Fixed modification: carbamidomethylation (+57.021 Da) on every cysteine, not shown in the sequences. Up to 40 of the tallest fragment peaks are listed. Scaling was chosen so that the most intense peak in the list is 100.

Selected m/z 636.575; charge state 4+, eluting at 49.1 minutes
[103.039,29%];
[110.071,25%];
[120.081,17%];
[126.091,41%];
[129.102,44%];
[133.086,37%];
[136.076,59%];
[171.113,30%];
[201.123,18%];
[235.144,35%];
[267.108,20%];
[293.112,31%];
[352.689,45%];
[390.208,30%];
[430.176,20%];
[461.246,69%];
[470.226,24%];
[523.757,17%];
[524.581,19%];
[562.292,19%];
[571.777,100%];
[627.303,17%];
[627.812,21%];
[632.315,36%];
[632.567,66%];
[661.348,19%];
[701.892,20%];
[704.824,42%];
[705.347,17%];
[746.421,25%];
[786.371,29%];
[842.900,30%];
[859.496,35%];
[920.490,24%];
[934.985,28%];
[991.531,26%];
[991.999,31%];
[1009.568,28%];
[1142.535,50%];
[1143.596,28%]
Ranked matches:
1. [Acetyl]-KYEVLALLYHEPPEDDKASQR (0.98)
Modified residues: acetylation on the N-terminus | Explained intensity: 65% | Bonds covered: 10 of 20 | Residues the ladder does not order: Y2-V4, L5-A6, H10-E11, P12-D15, D16-K17, S19-R21
Peak assignments: 390.208: y3, 461.246: y4, 352.689: y6^2+, 1142.535: y10, 571.777: y10^2+, 704.824: y12^2+, 470.226: y12^3+, 786.371: y13^2+, 524.581: y13^3+, 842.900: y14^2+, 661.348: y17^3+, 171.113: b1, 562.292: b4, 746.421: b6, 859.496: b7, 627.303: y11-18^2+, 632.315: p-17^4+, 267.108: int HE, 293.112: int YE, 430.176: int YHE, 110.071: Imm-H, 136.076: Imm-Y, 632.567: p-17^4+ isotope

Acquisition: The specimen is from Homo sapiens. Proteolysis: trypsin. Fragmented by HCD.